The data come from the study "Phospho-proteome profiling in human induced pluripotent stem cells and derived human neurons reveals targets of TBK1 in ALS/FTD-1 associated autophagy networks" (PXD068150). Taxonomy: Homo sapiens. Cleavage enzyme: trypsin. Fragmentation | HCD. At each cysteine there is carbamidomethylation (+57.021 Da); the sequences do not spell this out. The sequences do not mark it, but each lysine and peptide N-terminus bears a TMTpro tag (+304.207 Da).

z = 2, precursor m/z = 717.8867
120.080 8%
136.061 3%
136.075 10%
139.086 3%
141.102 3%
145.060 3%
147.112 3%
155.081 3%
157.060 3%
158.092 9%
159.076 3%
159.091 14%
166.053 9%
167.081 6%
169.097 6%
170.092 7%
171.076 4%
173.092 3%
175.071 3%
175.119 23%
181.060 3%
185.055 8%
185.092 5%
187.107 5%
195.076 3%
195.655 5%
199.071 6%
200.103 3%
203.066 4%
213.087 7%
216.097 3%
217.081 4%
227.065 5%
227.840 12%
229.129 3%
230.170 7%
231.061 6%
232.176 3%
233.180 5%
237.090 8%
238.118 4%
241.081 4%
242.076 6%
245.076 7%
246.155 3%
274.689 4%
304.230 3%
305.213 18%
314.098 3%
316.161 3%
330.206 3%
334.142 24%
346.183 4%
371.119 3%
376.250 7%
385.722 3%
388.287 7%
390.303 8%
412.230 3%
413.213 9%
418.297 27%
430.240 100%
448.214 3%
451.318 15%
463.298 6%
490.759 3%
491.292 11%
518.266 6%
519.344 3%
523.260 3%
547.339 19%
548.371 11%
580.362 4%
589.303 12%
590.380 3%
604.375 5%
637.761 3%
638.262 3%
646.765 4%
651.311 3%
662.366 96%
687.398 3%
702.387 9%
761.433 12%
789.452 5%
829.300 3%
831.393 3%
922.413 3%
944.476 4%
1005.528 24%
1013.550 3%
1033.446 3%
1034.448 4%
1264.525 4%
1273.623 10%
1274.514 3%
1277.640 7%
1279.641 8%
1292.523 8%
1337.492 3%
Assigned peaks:
y1+ 175.119
y2+ 246.155
y4+ 430.240
y8+ 831.393
y9+ 944.476
b1+ 491.292
b2+ 604.375
b4+ 789.452
b6+ 1005.528
y1-NH3+ 158.092
y2-NH3+ 229.129
y3-NH3+ 316.161
y4-H2O+ 412.230
y4-NH3+ 413.213
a1+ 463.298
immonium W 159.091
cleaved tag 305.213
Likeliest peptide: WINATDPSAR
ID confidence: 99%
Formula: C57[13C]7H100N16[15N]2O19; Theoretical neutral mass: 1433.7588 Da; Intensity explained: 30%; Bond coverage: 6 of 9; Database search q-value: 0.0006; Protein's organism: Homo sapiens